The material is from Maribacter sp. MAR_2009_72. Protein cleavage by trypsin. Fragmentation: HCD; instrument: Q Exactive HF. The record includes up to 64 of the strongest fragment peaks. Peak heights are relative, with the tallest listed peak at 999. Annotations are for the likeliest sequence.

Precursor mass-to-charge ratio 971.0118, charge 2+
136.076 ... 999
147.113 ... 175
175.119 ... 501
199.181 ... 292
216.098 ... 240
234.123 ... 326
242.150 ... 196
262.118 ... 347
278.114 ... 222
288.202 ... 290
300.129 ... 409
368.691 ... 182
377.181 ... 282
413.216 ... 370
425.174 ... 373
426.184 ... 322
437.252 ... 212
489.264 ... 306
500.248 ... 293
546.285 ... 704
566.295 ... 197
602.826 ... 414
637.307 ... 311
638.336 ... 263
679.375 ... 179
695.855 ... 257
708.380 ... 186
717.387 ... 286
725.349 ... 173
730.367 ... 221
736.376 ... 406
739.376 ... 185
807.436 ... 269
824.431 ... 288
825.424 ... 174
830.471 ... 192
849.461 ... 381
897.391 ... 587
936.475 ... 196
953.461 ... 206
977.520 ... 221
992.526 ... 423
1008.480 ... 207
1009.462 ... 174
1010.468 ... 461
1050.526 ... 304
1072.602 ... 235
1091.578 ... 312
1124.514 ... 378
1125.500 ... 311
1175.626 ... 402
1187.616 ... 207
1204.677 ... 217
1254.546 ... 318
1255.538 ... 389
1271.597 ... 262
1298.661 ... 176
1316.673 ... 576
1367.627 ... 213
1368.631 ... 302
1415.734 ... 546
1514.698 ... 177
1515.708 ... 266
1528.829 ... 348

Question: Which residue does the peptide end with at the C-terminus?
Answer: Arginine [R].

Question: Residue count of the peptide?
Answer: The peptide is 17 residues long.

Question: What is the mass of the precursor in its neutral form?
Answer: 1940.009 Da [(m/z − 1.00728) × 2].

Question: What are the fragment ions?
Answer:
175.12 → y_1
288.20 → y_2
717.39 → y_6
830.47 → y_7
1072.60 → y_9
1187.62 → y_10
1316.67 → y_11
1415.73 → y_12
708.38 → y_12^2
1528.83 → y_13
300.13 → b_3
413.22 → b_4
500.25 → y_4-NH3
1298.66 → y_11-H2O

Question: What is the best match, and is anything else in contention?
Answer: NGQLLVEDEILSINDLR, good

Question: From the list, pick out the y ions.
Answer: y1, y2, y6, y7, y9, y10, y11, y12 and y13.

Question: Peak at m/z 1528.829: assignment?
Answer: Peak m/z 1528.829 -> y_13: the last 13 residues (LVEDEILSINDLR), charge 1+.